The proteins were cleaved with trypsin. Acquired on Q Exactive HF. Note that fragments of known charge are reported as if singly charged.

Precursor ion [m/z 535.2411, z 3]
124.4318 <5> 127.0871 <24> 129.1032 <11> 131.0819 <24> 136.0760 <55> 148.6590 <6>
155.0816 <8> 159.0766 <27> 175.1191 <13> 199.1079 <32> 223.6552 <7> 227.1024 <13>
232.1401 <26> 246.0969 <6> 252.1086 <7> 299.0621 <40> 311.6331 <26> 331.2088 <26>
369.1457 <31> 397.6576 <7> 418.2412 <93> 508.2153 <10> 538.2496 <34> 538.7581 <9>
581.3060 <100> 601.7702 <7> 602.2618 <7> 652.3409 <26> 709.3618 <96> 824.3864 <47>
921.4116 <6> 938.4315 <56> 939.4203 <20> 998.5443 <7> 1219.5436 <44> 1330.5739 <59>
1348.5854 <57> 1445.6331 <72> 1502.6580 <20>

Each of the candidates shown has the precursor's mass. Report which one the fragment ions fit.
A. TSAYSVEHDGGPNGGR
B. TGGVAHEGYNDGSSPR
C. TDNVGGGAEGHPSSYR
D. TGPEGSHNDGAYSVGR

Best fit: D
Matching b and y ions: 3 for A, 4 for B, 2 for C and 15 for D.

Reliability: 0.99
Assigned peaks: 127.0871 internal-GP-CO; 131.0819 a2; 136.0760 imm Y; 155.0816 internal-GP; 159.0766 b2; 175.1191 y1; 199.1079 internal-PE-CO; 227.1024 internal-PE; 232.1401 y2; 252.1086 internal-HN; 331.2088 y3; 418.2412 y4; 508.2153 internal-PEGSH; 538.2496 y10 2+; 581.3060 y5; 652.3409 y6; 709.3618 y7; 824.3864 y8; 921.4116 y9-NH3; 938.4315 y9; 1219.5436 y12; 1330.5739 y13-H2O; 1348.5854 y13; 1445.6331 y14; 1502.6580 y15